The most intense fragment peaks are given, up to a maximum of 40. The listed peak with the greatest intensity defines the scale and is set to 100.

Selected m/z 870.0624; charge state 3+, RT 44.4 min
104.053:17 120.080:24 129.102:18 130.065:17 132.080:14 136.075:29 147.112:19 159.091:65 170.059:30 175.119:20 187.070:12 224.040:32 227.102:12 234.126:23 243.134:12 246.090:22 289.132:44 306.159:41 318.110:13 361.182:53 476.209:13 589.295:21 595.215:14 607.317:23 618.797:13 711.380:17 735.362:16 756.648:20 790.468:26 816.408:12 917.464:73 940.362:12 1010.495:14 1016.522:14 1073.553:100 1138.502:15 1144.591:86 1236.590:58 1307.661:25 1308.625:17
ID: WFNTNYHYM[Oxidation]VPEFQQGQQFK
Confidence in the match: weak
Neutral mass: 2607.165 Da
Fragment matches:
104.053  imm M
120.080  imm F
129.102  y_1-H2O
136.075  imm Y
147.112  y_1
159.091  imm W
306.159  a_2
607.317  y_5
618.797  y_10^2
735.362  y_6
1010.495  y_8
1236.590  y_10
Likely interfering peptide: GEMNYAGVTQVLDGER [z=2] - y_1 175.119, b_2 187.070, b_3 318.110, y_3 361.182, y_4 476.209, b_5 595.215, y_8 917.464, y_9 1016.522, y_10 1073.553, y_11 1144.591

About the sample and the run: The peptides come from proteins digested with trypsin. Run on Q Exactive HF.